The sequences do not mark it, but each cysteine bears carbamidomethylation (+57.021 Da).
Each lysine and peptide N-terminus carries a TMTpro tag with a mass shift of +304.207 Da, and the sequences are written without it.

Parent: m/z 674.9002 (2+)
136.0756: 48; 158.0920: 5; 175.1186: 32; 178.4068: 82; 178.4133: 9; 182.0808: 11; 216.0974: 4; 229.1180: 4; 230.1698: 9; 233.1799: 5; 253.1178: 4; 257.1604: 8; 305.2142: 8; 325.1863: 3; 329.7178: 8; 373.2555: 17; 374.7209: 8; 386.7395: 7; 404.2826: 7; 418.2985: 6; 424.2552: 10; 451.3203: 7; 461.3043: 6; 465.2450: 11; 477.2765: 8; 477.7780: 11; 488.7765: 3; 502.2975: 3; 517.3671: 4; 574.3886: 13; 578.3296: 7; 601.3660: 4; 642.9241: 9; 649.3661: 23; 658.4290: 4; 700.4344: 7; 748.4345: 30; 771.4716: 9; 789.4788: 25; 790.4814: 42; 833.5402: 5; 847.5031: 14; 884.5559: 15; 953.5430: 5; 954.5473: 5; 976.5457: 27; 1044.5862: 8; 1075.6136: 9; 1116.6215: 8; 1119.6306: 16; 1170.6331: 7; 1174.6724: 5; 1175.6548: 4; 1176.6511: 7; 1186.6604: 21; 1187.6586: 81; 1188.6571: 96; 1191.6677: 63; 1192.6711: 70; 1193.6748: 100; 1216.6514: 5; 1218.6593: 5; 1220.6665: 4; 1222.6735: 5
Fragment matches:
175.12: y1 +R
373.26: y3 +VV
502.30: y4 +E
601.37: y5 +V
700.43: y6 +V
771.47: y7 +A
884.56: y8 +L
465.25: b1 +C
578.33: b2 +L
649.37: b3 +A
748.43: b4 +V
847.50: b5 +V
976.55: b6 +E
1075.61: b7 +V
1174.67: b8 +V
158.09: y1-NH3
257.16: y2-NH3
305.21: cleaved tag
Peptide candidates: {"CLAVVEVVR": "99%"}
Mods: only the fixed ones
Theoretical neutral mass: 1347.7869 Da
Precursor mass error: -0.8 ppm
Matched intensity: 21%
Cleavages seen: 8 of 8
Organism: Homo sapiens
Residues the ladder does not order: none

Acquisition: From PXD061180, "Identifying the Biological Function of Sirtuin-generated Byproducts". The sample material stems from Homo sapiens. Conditions of this sample: strain: HCT116; material: cell lysate; extract: soluble fraction after 48-58 °C heat gradient; multiplexed treatments: water control, O-acetyl-ADP-ribose, ADP-ribose, nicotinamide, NAD, AMP (1 mM each). The protein sample was treated with trypsin for digestion. The measurements used Orbitrap Fusion Lumos as the mass spectrometer and HCD for fragmentation.